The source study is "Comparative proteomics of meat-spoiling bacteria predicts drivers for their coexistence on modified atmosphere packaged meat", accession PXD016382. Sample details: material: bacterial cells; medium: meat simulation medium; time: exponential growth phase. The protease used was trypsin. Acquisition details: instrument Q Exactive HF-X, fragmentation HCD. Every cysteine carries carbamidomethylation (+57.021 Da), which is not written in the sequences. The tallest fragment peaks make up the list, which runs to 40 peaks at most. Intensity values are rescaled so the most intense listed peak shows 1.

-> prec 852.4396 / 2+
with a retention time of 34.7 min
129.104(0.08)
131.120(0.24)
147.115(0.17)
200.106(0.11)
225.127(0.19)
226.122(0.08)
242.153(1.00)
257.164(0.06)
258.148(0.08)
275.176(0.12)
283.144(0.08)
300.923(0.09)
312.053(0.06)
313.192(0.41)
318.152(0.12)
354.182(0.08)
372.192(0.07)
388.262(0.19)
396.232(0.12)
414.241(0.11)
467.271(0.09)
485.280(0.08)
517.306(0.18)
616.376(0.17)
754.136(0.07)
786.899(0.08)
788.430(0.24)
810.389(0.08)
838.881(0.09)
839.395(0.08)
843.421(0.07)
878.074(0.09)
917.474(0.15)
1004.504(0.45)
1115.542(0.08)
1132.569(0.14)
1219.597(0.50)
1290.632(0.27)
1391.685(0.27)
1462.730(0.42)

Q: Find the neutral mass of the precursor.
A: Result 1702.865 Da; calc: (m/z − 1.00728) × 2.

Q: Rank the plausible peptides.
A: IQATASQSEGDVELQK, almost certain, 99%

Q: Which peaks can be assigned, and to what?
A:
242.153 b2
1219.597 y11
1004.504 y9
1462.730 y14
313.192 b3
1391.685 y13
1290.632 y12
788.430 y7
388.262 y3
225.127 b2-NH3
517.306 y4
147.115 y1
616.376 y5
917.474 y8
1132.569 y10
396.232 b4-H2O
275.176 y2
200.106 internal QA
414.241 b4
467.271 b5-H2O
1115.542 y10-NH3
485.280 b5
258.148 y2-NH3
129.104 y1-H2O
372.192 internal QATA
257.164 y2-H2O

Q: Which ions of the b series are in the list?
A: b2, b3, b4 and b5.